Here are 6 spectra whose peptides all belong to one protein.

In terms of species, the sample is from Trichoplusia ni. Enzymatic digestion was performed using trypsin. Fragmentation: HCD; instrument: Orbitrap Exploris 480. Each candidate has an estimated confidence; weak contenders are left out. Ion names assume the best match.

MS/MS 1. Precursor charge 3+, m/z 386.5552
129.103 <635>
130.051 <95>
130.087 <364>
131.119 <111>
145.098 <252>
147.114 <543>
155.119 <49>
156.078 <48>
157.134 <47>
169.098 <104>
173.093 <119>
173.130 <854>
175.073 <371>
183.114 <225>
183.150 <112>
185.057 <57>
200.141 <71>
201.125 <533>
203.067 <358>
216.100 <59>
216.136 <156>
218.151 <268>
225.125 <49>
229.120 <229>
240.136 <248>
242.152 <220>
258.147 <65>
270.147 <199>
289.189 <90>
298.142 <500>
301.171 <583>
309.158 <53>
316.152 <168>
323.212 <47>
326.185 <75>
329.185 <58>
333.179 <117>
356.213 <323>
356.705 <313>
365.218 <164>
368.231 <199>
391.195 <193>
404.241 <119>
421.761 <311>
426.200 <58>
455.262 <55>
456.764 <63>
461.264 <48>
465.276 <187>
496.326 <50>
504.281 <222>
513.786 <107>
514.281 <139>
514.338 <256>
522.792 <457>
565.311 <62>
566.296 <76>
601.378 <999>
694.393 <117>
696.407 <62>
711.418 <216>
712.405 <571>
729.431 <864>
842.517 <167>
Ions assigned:
- y1, 147.114
- y2, 218.151
- y3, 289.189
- y3^2, 145.098
- y5, 514.338
- y7, 729.431
- y7^2, 365.218
- y8, 842.517
- y8^2, 421.761
- y9^2, 465.276
- y10^2, 522.792
- b2, 229.120
- b3, 316.152
- y1-H2O, 129.103
- y1-NH3, 130.087
- y2-H2O, 200.141
- y4-H2O, 368.231
- y7-H2O, 711.418
- y7-NH3, 712.405
- y7-H2O^2, 356.213
- y7-NH3^2, 356.705
- y9-NH3^2, 456.764
- y10-H2O^2, 513.786
- y10-NH3^2, 514.281
- b3-H2O, 298.142
- a2, 201.125
- internal-PA, 169.098
- internal-DS-CO, 175.073
- internal-DS-H2O, 185.057
- internal-DS, 203.067
- internal-QS, 216.100
- internal-SK, 216.136
- internal-PAA, 240.136
- internal-LQ, 242.152
- internal-SLQ, 329.185
Rank 1: IDSLQSKPAAK (0.99)

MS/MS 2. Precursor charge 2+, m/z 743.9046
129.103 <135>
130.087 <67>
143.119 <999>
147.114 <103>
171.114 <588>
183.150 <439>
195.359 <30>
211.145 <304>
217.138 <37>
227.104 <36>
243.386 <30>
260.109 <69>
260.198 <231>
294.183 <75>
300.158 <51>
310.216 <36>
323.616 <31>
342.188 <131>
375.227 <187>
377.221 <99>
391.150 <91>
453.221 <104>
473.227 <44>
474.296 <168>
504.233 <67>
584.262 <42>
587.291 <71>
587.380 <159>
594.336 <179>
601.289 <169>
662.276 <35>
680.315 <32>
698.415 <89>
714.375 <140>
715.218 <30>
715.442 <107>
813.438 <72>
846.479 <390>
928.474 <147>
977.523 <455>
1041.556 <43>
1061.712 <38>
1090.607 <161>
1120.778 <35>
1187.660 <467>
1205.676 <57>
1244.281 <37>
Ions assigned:
- y1, 147.114
- y2, 260.198
- y3, 375.227
- y4, 474.296
- y5, 587.380
- y6, 715.442
- y7, 846.479
- y8, 977.523
- y9, 1090.607
- y10, 1187.660
- y10^2, 594.336
- b2, 171.114
- b3, 300.158
- y1-H2O, 129.103
- y1-NH3, 130.087
- y6-NH3, 698.415
- a2, 143.119
- internal-PL-CO, 183.150
- internal-PL, 211.145
- internal-EP, 227.104
- internal-MQ, 260.109
- internal-PLM, 342.188
- internal-MMQ, 391.150
- internal-PLMM, 473.227
- internal-LMMQ, 504.233
- internal-PLMMQ, 601.289
- internal-PLMMQI, 714.375
Rank 1: GIEPLMMQIVDLK (0.99)

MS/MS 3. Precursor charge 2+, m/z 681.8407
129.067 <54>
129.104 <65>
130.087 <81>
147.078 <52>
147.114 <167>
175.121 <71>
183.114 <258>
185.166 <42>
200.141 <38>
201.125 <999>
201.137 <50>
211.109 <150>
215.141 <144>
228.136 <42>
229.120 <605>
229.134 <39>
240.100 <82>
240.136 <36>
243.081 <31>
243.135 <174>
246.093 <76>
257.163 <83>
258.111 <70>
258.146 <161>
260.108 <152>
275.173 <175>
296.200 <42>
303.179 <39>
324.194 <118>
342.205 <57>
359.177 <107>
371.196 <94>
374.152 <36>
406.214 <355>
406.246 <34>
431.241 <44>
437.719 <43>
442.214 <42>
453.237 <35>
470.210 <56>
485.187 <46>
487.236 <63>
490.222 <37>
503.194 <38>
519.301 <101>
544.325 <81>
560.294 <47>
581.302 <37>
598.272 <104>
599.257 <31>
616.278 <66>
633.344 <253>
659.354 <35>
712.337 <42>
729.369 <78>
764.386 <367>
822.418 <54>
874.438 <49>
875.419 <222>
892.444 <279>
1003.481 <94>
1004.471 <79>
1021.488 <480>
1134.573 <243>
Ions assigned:
- y1, 147.114
- y2, 275.173
- y3, 406.214
- y4, 519.301
- y5, 633.344
- y6, 764.386
- y7, 892.444
- y8, 1021.488
- y9, 1134.573
- b2, 229.120
- b3, 342.205
- y1-H2O, 129.104
- y1-NH3, 130.087
- y2-H2O, 257.163
- y2-NH3, 258.146
- y7-NH3, 875.419
- y8-H2O, 1003.481
- y8-NH3, 1004.471
- b2-H2O, 211.109
- b3-H2O, 324.194
- b4-H2O, 453.237
- b5-H2O, 581.302
- b6-H2O, 712.337
- a2, 201.125
- internal-NI-CO, 200.141
- internal-IE-CO, 215.141
- internal-NI, 228.136
- internal-EQ-H2O, 240.100
- internal-IE, 243.135
- internal-MN, 246.093
- internal-EQ, 258.111
- internal-QM, 260.108
- internal-MNI, 359.177
- internal-IEQ, 371.196
- internal-QMN, 374.152
- internal-QMNI, 487.236
- internal-MNIM, 490.222
- internal-EQMN, 503.194
Rank 1: EVIEQMNIMQK (0.99)

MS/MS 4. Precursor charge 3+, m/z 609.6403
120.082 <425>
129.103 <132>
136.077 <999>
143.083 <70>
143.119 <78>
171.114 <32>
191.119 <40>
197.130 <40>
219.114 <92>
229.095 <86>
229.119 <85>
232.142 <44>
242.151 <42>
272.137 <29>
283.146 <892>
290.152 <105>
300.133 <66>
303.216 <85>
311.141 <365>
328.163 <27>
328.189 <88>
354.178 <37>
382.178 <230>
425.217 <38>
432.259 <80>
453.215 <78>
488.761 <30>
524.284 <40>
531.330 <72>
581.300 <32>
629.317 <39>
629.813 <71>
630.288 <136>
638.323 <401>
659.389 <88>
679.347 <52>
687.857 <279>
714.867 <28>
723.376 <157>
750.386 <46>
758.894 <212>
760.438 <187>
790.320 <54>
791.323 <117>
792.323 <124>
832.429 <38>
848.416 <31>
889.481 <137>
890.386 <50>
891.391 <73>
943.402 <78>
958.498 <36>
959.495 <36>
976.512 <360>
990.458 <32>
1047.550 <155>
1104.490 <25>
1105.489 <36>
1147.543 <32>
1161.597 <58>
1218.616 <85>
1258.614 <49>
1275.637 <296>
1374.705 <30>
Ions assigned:
- y2, 303.216
- y3, 432.259
- y4, 531.330
- y5, 659.389
- y6, 760.438
- y7, 889.481
- y8, 976.512
- y8^2, 488.761
- y9, 1047.550
- y9^2, 524.284
- y10, 1161.597
- y10^2, 581.300
- y11, 1218.616
- y12, 1275.637
- y12^2, 638.323
- y13, 1374.705
- y13^2, 687.857
- y14^2, 723.376
- y15^2, 758.894
- y16^2, 832.429
- b2, 311.141
- b3, 382.178
- b4, 453.215
- y1-H2O, 129.103
- y8-H2O, 958.498
- y8-NH3, 959.495
- y12-NH3, 1258.614
- y12-H2O^2, 629.317
- y12-NH3^2, 629.813
- y13-NH3^2, 679.347
- y14-NH3^2, 714.867
- y15-NH3^2, 750.386
- a2, 283.146
- internal-AA, 143.083
- internal-AV-CO, 143.119
- internal-AV, 171.114
- internal-FA-CO, 191.119
- internal-FA, 219.114
- internal-GGN, 229.095
- internal-VE, 229.119
- internal-AAV, 242.151
- internal-FAA, 290.152
- internal-GGNA, 300.133
- internal-VGGN, 328.163
- imm(F), 120.082
- imm(Y), 136.077
Rank 1: YFAAVGGNASETQVERK (0.99)

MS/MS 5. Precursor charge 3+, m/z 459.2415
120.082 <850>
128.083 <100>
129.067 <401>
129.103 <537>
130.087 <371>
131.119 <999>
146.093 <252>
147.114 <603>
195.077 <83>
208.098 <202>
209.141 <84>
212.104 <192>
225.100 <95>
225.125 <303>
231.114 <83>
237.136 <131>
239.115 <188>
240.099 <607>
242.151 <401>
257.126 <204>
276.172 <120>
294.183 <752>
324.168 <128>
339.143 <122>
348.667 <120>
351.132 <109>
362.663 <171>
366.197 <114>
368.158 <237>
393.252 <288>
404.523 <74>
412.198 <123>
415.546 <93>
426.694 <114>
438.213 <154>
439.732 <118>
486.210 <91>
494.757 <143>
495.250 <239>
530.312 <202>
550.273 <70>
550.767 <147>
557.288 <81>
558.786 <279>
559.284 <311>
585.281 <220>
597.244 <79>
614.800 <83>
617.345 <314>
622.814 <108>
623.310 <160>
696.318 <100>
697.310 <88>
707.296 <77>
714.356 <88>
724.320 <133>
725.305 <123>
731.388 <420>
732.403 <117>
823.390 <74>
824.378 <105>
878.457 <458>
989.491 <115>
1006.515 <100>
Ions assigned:
- y1, 147.114
- y2, 294.183
- y3, 393.252
- y4, 530.312
- y5, 617.345
- y6, 731.388
- y6^2, 366.197
- y7, 878.457
- y7^2, 439.732
- y8, 1006.515
- b2, 242.151
- y1-H2O, 129.103
- y1-NH3, 130.087
- y2-H2O, 276.172
- y6-NH3, 714.356
- y8-NH3, 989.491
- y8-H2O^2, 494.757
- y8-NH3^2, 495.250
- y9-H2O^2, 558.786
- y9-NH3^2, 559.284
- y10-H2O^2, 622.814
- y10-NH3^2, 623.310
- b2-NH3, 225.125
- internal-HV-CO, 209.141
- internal-SH, 225.100
- internal-HV, 237.136
- internal-QQ, 257.126
- internal-SHV, 324.168
- internal-NSH, 339.143
- internal-NSHV, 438.213
- internal-FNSH, 486.210
- imm(F), 120.082
Rank 1: LQQQFNSHVFK (0.99)

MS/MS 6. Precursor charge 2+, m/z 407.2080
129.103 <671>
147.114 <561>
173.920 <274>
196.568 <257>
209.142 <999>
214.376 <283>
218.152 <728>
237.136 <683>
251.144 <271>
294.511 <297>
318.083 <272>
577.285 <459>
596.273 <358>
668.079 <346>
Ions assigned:
- y1, 147.114
- y2, 218.152
- y5, 577.285
- b2, 237.136
- b5, 596.273
- y1-H2O, 129.103
- a2, 209.142
Rank 1: HVETEAK (0.90)

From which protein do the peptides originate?
Unconventional myosin-Va isoform X1 (LOC113499869, A0A7E5W6V9).